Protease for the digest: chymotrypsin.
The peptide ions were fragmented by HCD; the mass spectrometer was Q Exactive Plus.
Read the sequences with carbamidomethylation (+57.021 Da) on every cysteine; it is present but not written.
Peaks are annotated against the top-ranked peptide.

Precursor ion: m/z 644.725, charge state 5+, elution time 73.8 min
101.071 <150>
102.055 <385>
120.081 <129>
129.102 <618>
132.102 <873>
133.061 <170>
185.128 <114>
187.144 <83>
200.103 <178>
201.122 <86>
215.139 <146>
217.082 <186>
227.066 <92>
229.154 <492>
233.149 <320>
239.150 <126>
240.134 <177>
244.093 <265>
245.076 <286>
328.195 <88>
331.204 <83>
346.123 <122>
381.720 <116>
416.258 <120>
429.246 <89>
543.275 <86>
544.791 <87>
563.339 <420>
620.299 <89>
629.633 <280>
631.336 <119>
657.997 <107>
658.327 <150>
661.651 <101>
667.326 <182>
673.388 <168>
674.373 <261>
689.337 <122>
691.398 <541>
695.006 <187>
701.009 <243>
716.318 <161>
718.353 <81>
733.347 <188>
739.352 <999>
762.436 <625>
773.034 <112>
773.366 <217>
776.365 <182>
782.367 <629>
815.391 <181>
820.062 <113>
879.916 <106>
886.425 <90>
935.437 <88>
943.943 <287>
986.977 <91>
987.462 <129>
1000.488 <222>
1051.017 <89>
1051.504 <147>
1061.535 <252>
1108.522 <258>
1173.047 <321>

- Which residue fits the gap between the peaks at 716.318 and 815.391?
  Gap 99.073: valine (V), residue mass 99.068.

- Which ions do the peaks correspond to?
  101.071 [immonium Q] | 102.055 [immonium E] | 132.102 [y1] | 185.128 [internal LA] | 200.103 [internal AQ] | 215.139 [y2-H2O] | 217.082 [internal TD] | 227.066 [b2-NH3] | 233.149 [y2] | 244.093 [b2] | 245.076 [internal ED] | 328.195 [internal AQK] | 346.123 [internal TDE] | 381.720 [y7 2+] | 429.246 [internal AQKT] | 563.339 [y5] | 629.633 [b16 3+] | 667.326 [b17 3+] | 673.388 [y6-H2O] | 674.373 [y6-NH3] | 691.398 [y6] | 701.009 [b18 3+] | 716.318 [b6] | 739.352 [b19 3+] | 762.436 [y7] | 782.367 [b20 3+] | 815.391 [b7] | 820.062 [b21 3+] | 879.916 [b15 2+] | 886.425 [b23 3+] | 935.437 [b16-NH3 2+] | 943.943 [b16 2+] | 1000.488 [b17 2+] | 1051.017 [b18 2+] | 1108.522 [b19 2+] | 1173.047 [b20 2+]

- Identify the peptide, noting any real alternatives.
  DQKSQEVEDKTRANEQLTDELAQKTTTL
How sure: 99%